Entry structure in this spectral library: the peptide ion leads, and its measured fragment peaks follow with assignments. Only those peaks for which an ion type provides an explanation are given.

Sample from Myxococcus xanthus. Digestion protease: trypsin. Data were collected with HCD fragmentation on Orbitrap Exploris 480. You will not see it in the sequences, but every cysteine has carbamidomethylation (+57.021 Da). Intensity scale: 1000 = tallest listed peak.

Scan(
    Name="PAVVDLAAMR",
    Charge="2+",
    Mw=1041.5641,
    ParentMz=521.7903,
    peak_list={268.166: (593, "b3"), 289.132: (27, "y2-NH3"), 300.156: (13, "DLA internal"), 306.159: (33, "y2"), 314.172: (21, "VVD internal"), 339.239: (88, "a4"), 360.169: (28, "y3-NH3"), 367.234: (84, "b4"), 371.193: (18, "DLAA internal"), 377.196: (78, "y3"), 431.207: (14, "y4-NH3"), 448.234: (180, "y4"), 464.253: (16, "b5-H2O"), 482.262: (74, "b5"), 561.318: (394, "y5"), 595.346: (16, "b6"), 659.324: (11, "y6-NH3"), 666.381: (11, "b7"), 676.344: (744, "y6"), 757.397: (12, "y7-H2O"), 775.413: (1000, "y7"), 874.481: (890, "y8"), 945.518: (603, "y9")}
)
P(correct): 99%

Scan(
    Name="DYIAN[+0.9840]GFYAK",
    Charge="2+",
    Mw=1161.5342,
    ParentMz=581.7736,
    peak_list={251.103: (1000, "a2"), 279.098: (528, "b2"), 320.125: (32, "N[+0.9840]GF internal"), 381.211: (101, "y3"), 392.181: (64, "b3"), 585.301: (137, "y5"), 700.330: (346, "y6"), 771.368: (744, "y7"), 884.447: (204, "y8")}
)
P(correct): 99%

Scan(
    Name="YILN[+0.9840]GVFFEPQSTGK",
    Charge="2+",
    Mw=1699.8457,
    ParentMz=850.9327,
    peak_list={272.125: (103, "N[+0.9840]GV internal"), 277.155: (605, "b2"), 286.141: (171, "LN[+0.9840]G internal"), 313.151: (103, "PQS internal"), 392.214: (143, "y4"), 505.271: (123, "b4"), 520.271: (95, "y5"), 617.326: (966, "y6"), 728.360: (163, "y7-H2O"), 746.372: (240, "y7"), 893.434: (421, "y8"), 1040.505: (1000, "y9"), 1139.594: (139, "y10"), 1196.606: (371, "y11"), 1311.615: (463, "y12"), 1424.705: (438, "y13")}
)
P(correct): 99%

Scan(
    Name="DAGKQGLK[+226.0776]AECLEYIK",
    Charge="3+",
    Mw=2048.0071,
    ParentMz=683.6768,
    peak_list={260.197: (121, "y2"), 290.080: (50, "EC internal"), 314.182: (59, "GKQ internal"), 372.189: (52, "b4"), 403.167: (90, "ECL internal"), 413.213: (71, "y6²⁺"), 423.261: (238, "y3"), 426.220: (48, "K[+226.0776]A internal"), 482.242: (63, "b5-H2O"), 500.249: (101, "b5"), 503.764: (87, "b8-H2O²⁺"), 504.258: (129, "b8-NH3²⁺"), 512.764: (267, "b8²⁺"), 525.285: (76, "GLK[+226.0776] internal"), 534.286: (58, "y4-H2O"), 539.285: (52, "b9-H2O²⁺"), 548.286: (81, "b9²⁺"), 552.304: (184, "y4"), 555.258: (65, "K[+226.0776]AE internal"), 557.270: (89, "b6"), 612.810: (69, "b10²⁺"), 642.361: (137, "a7"), 652.346: (96, "b7-H2O"), 653.337: (147, "b7-NH3"), 665.390: (169, "y5"), 670.353: (380, "b7"), 681.335: (60, "y9-H2O²⁺"), 690.338: (475, "y9²⁺"), 808.387: (50, "y6-NH3"), 825.416: (502, "y6"), 830.421: (55, "y12-H2O²⁺"), 830.906: (53, "y12-NH3²⁺"), 922.972: (50, "y14-H2O²⁺"), 931.977: (544, "y14²⁺"), 954.460: (537, "y7"), 1007.494: (57, "b8-NH3"), 1024.525: (81, "b8"), 1025.497: (1000, "y8"), 1095.562: (61, "b9"), 1379.683: (103, "y9")}
)
P(correct): 90%

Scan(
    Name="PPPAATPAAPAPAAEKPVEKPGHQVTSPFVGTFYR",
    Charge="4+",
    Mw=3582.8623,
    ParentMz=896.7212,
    peak_list={258.144: (36, "EK internal"), 337.187: (72, "PPAA internal"), 341.181: (145, "PAAT internal"), 363.201: (60, "b4"), 369.177: (122, "PAAE internal"), 408.223: (48, "PAAPA internal"), 434.239: (84, "b5"), 438.236: (42, "PPAAT internal"), 454.266: (32, "EKPV internal"), 497.272: (116, "PAAEK internal"), 517.278: (56, "b6-H2O"), 535.286: (144, "b6"), 537.268: (44, "y9²⁺"), 643.318: (53, "y5"), 703.378: (67, "b8"), 716.037: (38, "y19³⁺"), 728.395: (49, "b23³⁺"), 756.402: (40, "b9-H2O"), 758.735: (74, "y20³⁺"), 769.892: (31, "y13²⁺"), 771.080: (64, "b24³⁺"), 774.413: (302, "b9"), 804.104: (86, "b25³⁺"), 825.436: (33, "y22³⁺"), 837.777: (29, "b26³⁺"), 846.925: (85, "y15²⁺"), 848.200: (84, "y33⁴⁺"), 848.449: (168, "y33⁴⁺ 13C"), 848.699: (133, "y33⁴⁺ 13C2"), 866.795: (53, "b27³⁺"), 872.464: (454, "y34⁴⁺"), 872.713: (922, "y34⁴⁺ 13C"), 872.963: (867, "y34⁴⁺ 13C2"), 881.465: (207, "y24³⁺"), 892.226: (62, "precursor-H2O⁴⁺"), 892.474: (172, "precursor-NH3⁴⁺"), 892.724: (149, "precursor-NH3⁴⁺ 13C"), 910.972: (62, "y16²⁺"), 924.499: (32, "b11-H2O"), 937.497: (152, "y26³⁺"), 942.503: (323, "b11"), 946.521: (33, "b20²⁺"), 961.168: (31, "y27³⁺"), 986.508: (184, "y8"), 1017.208: (241, "y29³⁺"), 1050.892: (56, "y30³⁺"), 1073.561: (1000, "y9"), 1110.601: (45, "b13"), 1130.598: (191, "y33³⁺"), 1137.611: (102, "y20²⁺"), 1162.942: (29, "y34³⁺"), 1174.589: (205, "y10"), 1181.624: (57, "b14"), 1202.130: (74, "y21²⁺"), 1237.646: (51, "y22²⁺"), 1273.180: (34, "y23²⁺"), 1273.666: (171, "y11"), 1310.672: (173, "b15"), 1321.699: (169, "y24²⁺"), 1357.221: (35, "y25²⁺"), 1401.720: (73, "y12"), 1405.746: (123, "y26²⁺"), 1525.304: (58, "y29²⁺"), 1692.849: (83, "y15")}
)
P(correct): 99%